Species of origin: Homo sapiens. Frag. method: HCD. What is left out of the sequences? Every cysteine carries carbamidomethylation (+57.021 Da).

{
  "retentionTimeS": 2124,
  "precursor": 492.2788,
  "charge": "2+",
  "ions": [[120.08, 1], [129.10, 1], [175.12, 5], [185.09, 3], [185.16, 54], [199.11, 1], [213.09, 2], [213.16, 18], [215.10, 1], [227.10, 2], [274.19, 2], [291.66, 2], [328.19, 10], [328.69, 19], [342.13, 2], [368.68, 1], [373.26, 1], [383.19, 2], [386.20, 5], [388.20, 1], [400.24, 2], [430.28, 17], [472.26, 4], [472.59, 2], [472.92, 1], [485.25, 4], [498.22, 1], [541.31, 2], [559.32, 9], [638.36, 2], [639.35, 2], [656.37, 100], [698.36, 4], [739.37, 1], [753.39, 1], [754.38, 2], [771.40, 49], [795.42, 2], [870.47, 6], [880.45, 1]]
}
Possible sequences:
#1 LVDPEGVVR [firm]
Modified residues: none; Share of listed intensity explained: 91%; Cleavages seen: 8 of 8; Measured neutral mass: 982.543 Da
Fragment annotation: 175.12 = y1, 185.09 = DP-CO internal, 185.16 = a2, 199.11 = PE-CO internal, 213.09 = DP internal, 213.16 = b2, 215.10 = VD internal, 227.10 = PE internal, 274.19 = y2, 328.19 = b3, 328.69 = y6++, 342.13 = DPE internal, 373.26 = y3, 383.19 = PEGV internal, 386.20 = y7++, 430.28 = y4, 541.31 = y5-H2O, 559.32 = y5, 638.36 = y6-H2O, 639.35 = y6-NH3, 656.37 = y6, 753.39 = y7-H2O, 754.38 = y7-NH3, 771.40 = y7, 870.47 = y8